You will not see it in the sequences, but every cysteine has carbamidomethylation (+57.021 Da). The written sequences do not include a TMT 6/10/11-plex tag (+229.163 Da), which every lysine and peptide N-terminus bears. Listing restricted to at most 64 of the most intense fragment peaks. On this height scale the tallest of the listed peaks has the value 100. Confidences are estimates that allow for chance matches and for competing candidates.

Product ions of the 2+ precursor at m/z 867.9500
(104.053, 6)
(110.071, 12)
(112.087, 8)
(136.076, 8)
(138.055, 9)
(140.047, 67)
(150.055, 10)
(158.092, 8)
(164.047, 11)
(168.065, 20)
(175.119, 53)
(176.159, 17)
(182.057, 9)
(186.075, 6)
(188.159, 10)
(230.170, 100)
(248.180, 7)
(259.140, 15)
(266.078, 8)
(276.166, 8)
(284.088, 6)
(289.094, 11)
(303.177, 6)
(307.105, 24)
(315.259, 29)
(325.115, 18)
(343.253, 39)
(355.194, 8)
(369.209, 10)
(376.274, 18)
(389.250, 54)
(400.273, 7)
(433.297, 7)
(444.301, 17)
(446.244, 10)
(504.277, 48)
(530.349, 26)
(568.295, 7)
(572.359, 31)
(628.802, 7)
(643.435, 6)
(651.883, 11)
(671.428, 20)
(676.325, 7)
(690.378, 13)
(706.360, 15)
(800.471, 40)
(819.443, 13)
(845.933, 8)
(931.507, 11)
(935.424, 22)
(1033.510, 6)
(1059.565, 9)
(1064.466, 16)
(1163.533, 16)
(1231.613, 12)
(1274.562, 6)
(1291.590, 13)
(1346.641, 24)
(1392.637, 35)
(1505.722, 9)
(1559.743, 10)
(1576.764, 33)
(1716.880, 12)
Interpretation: LTQVEMQGDDITR
How sure: 99%
Modified residues: only the fixed ones; Monoisotopic mass: 1733.8821 Da; Precursor mass error: +1.9 ppm; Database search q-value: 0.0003
Annotation:
175.119,y1
276.166,y2
389.250,y3
504.277,y4
676.325,y6
935.424,y8
1064.466,y9
1163.533,y10
1291.590,y11
1392.637,y12
343.253,b1
444.301,b2
572.359,b3
671.428,b4
800.471,b5
931.507,b6
1059.565,b7
1231.613,b9
1346.641,b10
158.092,y1-NH3
259.140,y2-NH3
1274.562,y11-NH3
315.259,a1
643.435,a4
104.053,imm. M
112.087,imm. R-NH3
230.170,cleaved tag

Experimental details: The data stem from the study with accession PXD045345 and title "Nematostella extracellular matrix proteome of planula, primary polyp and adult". Sample source (organism): Nematostella vectensis. Cleaved with trypsin. Recorded on Q Exactive.